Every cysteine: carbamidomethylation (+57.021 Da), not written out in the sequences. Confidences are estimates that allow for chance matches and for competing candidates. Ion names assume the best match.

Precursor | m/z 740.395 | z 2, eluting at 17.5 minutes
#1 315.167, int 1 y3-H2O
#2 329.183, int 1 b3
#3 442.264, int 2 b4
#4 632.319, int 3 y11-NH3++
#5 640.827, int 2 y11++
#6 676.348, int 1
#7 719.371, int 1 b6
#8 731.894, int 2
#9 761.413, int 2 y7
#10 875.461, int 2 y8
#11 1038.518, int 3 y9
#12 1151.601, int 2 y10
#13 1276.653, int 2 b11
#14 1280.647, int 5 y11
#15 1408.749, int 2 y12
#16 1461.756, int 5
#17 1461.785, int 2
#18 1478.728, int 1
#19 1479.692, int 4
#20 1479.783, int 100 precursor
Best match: AKELYNKNSVEGK - 0.99
Modified residues: none | Chemical formula: C64H106N18O22 | Cleavages seen: 7 of 12 | Neutral mass: 1478.775 Da

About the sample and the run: The sample under study is from Chryseobacterium nematophagum. Experimental condition: material: culture supernatant (secreted proteins); time: overnight culture; extract: TCA precipitation. Digestion was done with trypsin. The instrument used was timsTOF HT.